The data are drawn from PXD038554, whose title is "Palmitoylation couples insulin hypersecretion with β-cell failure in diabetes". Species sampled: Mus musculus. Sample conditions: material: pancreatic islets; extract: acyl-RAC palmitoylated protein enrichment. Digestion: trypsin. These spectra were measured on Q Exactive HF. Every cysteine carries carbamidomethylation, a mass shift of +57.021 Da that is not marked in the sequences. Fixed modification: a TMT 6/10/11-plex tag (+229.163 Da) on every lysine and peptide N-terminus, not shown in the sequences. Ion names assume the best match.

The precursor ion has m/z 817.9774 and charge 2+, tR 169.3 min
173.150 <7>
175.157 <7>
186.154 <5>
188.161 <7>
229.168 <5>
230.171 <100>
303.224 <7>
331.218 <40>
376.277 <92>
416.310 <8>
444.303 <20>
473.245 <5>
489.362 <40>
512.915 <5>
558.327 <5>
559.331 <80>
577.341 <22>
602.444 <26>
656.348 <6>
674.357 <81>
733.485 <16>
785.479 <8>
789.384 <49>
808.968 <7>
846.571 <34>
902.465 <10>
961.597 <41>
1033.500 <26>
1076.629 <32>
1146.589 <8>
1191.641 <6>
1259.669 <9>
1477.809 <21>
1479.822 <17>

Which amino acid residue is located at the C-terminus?
K, that is, lysine.

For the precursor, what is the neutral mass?
1633.940 Da [(m/z − 1.00728) × 2].

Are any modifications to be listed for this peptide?
Yes: deamidation on N4.

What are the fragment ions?
m/z 376.277: y1
m/z 489.362: y2
m/z 602.444: y3
m/z 733.485: y4
m/z 846.571: y5
m/z 961.597: y6
m/z 1076.629: y7
m/z 1191.641: y8
m/z 331.218: b1
m/z 444.303: b2
m/z 559.331: b3
m/z 674.357: b4
m/z 789.384: b5
m/z 902.465: b6
m/z 1033.500: b7
m/z 1146.589: b8
m/z 1259.669: b9
m/z 656.348: b4-H2O
m/z 303.224: a1
m/z 416.310: a2
m/z 808.968: precursor-H2O++
m/z 473.245: int DIML
m/z 230.171: whole tag

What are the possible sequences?
TLDN(+0.98)DIMLIK (firm)